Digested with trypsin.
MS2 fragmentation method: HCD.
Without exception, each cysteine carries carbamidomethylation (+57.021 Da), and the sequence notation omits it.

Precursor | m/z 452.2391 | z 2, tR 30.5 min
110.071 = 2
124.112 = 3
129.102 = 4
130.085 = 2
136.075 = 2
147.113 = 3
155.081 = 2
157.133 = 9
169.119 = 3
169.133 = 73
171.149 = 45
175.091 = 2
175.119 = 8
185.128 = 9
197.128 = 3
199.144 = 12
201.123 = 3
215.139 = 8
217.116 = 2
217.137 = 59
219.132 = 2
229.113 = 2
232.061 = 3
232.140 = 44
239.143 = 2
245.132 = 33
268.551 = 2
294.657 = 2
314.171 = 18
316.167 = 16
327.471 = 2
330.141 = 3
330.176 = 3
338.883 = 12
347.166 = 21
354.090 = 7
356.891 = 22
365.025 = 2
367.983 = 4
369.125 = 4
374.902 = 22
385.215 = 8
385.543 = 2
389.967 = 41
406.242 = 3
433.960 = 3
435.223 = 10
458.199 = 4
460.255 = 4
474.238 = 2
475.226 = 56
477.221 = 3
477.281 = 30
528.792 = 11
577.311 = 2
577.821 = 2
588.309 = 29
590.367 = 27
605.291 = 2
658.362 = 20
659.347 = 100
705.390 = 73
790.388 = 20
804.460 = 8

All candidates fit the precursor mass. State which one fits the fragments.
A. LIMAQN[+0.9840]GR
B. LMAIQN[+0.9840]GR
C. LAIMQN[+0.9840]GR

Answer B: LMAIQN[+0.9840]GR. Tally of matched b and y ions: 5 for A, 11 for B and 6 for C.

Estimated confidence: secure
Peak assignments: 659.35: y6, 217.14: a2, 475.23: y4, 232.14: y2, 245.13: b2, 588.31: y5, 347.17: y3, 790.39: y7, 316.17: b3, 157.13: internal AI-CO, 185.13: internal AI, 175.12: y1, 458.20: y4-NH3, 330.14: y3-NH3, 330.18: y6++, 294.66: y5++